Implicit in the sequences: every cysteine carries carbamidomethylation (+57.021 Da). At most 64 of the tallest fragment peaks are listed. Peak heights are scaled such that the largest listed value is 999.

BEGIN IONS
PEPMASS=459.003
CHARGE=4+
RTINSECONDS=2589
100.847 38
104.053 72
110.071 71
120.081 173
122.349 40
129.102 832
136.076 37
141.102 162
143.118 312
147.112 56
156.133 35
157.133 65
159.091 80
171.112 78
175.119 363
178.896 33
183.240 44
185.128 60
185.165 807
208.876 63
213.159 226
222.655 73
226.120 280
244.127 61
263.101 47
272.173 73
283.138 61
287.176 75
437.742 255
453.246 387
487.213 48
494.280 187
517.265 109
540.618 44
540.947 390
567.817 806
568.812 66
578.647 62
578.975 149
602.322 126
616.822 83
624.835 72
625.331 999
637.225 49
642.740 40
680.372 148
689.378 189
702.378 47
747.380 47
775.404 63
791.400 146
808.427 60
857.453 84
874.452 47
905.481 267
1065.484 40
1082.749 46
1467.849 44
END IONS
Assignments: [(120.081, "Imm-F"), (157.133, "int. LA-CO"), (175.119, "y1"), (185.128, "int. LA"), (185.165, "a2"), (213.159, "b2"), (222.655, "y3++"), (244.127, "int. DK"), (263.101, "int. N[+0.9840]F"), (287.176, "y4++"), (437.742, "y7++"), (494.280, "y8++"), (517.265, "y13+++"), (540.947, "y14+++"), (567.817, "y9++"), (578.647, "y15+++"), (616.822, "y10-NH3++"), (625.331, "y10++"), (680.372, "y11-H2O++"), (689.378, "y11++"), (702.378, "y5"), (775.404, "y13++"), (857.453, "y7-NH3")]
Sequence: VLAGDKN[+0.9840]FITAEELRR, 98%
Calculated monoisotopic mass: 1831.9792 Da; Share of listed intensity explained: 57%; Bond coverage: 12 of 15; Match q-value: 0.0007; Taxon: Homo sapiens

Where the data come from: The sample under study is from Homo sapiens. The sample: run type: fraction series; material: kidney cortex biopsy, pooled; fraction: gel slice 08. Peptides were generated by digestion with trypsin. The mass spectrometer used for acquisition was Q Exactive HF.